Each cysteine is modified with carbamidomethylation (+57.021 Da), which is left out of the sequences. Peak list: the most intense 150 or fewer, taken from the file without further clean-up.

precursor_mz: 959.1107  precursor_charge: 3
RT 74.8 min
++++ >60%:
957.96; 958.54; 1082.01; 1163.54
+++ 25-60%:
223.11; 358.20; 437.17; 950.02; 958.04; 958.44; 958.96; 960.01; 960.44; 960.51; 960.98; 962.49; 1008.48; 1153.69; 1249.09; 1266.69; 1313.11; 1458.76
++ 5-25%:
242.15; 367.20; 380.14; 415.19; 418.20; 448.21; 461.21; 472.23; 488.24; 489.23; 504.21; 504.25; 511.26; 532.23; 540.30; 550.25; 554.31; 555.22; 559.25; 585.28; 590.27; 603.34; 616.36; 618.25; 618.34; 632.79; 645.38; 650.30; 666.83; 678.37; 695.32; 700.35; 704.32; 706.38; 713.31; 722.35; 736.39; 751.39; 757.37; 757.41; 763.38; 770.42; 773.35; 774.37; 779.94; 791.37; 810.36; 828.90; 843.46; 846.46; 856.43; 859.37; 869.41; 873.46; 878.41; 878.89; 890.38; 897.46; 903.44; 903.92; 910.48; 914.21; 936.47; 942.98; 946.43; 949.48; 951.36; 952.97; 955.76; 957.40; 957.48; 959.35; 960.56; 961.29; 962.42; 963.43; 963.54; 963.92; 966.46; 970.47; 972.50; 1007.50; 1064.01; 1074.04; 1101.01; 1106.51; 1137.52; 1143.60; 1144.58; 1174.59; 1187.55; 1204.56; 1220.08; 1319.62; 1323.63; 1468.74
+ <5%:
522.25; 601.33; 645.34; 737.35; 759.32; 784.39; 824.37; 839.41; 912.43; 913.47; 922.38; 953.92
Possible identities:
* SYEGLYFFLGSYLSM[+15.9949]SEDPEIHFK (0.90)
Molecular formula: C135H187N27O41S
Precursor error: +0.1 ppm
Share of listed intensity explained: 20%
Cleavages seen: 8 of 23
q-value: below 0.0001
Observed mass: 2874.310 Da
Order taken from the database: S1-Y2, F8-L9, G10-D18, P19-K24
Fragment matches: y6 at 770.42 | y15++ at 878.41 | y17++ at 1008.48 | y18++ at 1082.01 | y19++ at 1163.54 | y20++ at 1220.08 | y22++ at 1313.11 | b3 at 380.14 | b4 at 437.17 | b5 at 550.25 | b6 at 713.31 | y15-H2O++ at 869.41 | b5-H2O at 532.23 | b6-H2O at 695.32 | a2 at 223.11

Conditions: The sample analysed here came from Arabidopsis thaliana. Protein digestion was performed with trypsin. Spectrometer: maXis.